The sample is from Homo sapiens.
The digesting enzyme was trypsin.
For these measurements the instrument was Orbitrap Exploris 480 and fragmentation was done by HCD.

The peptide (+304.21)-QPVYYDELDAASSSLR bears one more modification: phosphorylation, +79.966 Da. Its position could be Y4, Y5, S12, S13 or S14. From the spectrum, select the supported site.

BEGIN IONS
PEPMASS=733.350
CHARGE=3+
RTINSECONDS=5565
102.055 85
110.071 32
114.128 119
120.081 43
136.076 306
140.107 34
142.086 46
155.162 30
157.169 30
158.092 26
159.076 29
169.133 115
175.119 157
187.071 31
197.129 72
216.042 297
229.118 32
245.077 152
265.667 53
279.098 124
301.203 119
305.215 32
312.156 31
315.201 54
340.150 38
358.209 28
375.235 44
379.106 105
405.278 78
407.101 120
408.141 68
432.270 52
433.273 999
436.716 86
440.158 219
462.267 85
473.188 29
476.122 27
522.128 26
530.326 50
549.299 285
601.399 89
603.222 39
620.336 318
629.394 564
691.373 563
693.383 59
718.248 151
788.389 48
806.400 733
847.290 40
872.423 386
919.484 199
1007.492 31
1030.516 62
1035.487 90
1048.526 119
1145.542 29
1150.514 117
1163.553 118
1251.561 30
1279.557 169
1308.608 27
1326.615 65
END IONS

Take b4 at 872.423 and y12 at 1326.615: this evidence fits Y4 and not Y5. The site that agrees with y7 at 691.373, y8 at 806.400 and b4 at 872.423 is Y4 and not S12. A fit to y7 at 691.373, y8 at 806.400 and b4 at 872.423 is obtained with Y4 and not with S13. So it is Y4: (+304.21)-QPVY(+79.97)YDELDAASSSLR.

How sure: very high
What each peak is: b1 (433.273), y8 (806.400), b3 (629.394), y7 (691.373), b4 (872.423), y6 (620.336), Y immonium (136.076), Y(ph) immonium (216.042), y5 (549.299), int(PVY(+79.97)) (440.158), y9 (919.484), b7 (1279.557), y1 (175.119), int(DE) (245.077), int(PVY(+79.97)YD) (718.248), int(YD) (279.098), int(Y(+79.97)Y) (407.101), y10 (1048.526), y11 (1163.553), b6 (1150.514), int(PV-CO) (169.133), int(Y(+79.97)Y-CO) (379.106), b5 (1035.487), a3 (601.399), E immonium (102.055), y4 (462.267), a1 (405.278), int(PV) (197.129), int(YDE) (408.141), y12 (1326.615), y10-H2O (1030.516), b2 (530.326), y8-H2O (788.389), y3 (375.235), int(PVY(+79.97)YDE) (847.290), int(PVY(+79.97)Y) (603.222), tag ion (305.215), int(LD) (229.118), int(DA) (187.071), a5 (1007.492), a7 (1251.561), int(AS) (159.076), y11-H2O (1145.542), int(DELD) (473.188), y3-NH3 (358.209), y12-H2O (1308.608), int(Y(+79.97)YD) (522.128), y1-NH3 (158.092)